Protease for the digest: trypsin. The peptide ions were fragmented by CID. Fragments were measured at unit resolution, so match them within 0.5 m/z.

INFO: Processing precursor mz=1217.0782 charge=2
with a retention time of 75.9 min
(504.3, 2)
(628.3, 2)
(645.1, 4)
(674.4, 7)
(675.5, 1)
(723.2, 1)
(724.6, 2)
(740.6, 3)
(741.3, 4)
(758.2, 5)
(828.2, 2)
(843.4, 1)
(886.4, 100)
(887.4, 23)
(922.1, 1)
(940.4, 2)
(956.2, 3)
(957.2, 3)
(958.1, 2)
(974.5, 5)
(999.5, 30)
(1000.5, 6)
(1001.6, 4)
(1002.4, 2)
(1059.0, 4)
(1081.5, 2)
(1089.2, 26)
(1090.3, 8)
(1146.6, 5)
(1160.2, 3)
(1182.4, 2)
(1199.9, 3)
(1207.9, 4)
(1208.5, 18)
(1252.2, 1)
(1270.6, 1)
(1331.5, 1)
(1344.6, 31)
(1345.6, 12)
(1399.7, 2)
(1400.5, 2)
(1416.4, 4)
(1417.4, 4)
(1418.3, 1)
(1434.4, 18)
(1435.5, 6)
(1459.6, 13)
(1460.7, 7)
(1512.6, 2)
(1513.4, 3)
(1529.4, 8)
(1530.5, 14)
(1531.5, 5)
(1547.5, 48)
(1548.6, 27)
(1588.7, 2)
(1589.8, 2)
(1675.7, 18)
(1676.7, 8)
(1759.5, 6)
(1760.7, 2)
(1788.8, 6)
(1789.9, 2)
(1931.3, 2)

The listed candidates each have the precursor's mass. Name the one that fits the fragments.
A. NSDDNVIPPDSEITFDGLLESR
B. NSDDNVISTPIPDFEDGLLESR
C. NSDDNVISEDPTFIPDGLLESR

Option: C; peptide: NSDDNVISEDPTFIPDGLLESR. Matched b and y fragment ions: 11 for A, 11 for B and 20 for C.

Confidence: 99%
Marked peaks: 645.1 b6+, 674.4 y6+, 675.5 y6+ isotope, 741.3 b7-NH3+, 758.2 b7+, 828.2 b8-NH3+, 886.4 y8+, 887.4 y8+ isotope, 956.2 b9-H2O+, 957.2 b9-NH3+, 958.1 b9-NH3+ isotope, 974.5 b9+, 999.5 y9+, 1000.5 y9+ isotope, 1059.0 y19++, 1089.2 b10+, 1090.3 b10+ isotope, 1146.6 y10+, 1160.2 y21++, 1207.9 precursor-H2O++, 1344.6 y12+, 1345.6 y12+ isotope, 1416.4 b13-H2O+, 1417.4 b13-NH3+, 1418.3 b13-NH3+ isotope, 1434.4 b13+, 1435.5 b13+ isotope, 1459.6 y13+, 1460.7 y13+ isotope, 1529.4 b14-H2O+, 1530.5 b14-NH3+, 1531.5 b14-NH3+ isotope, 1547.5 b14+, 1548.6 b14+ isotope, 1675.7 y15+, 1676.7 y15+ isotope, 1759.5 b16+, 1788.8 y16+, 1789.9 y16+ isotope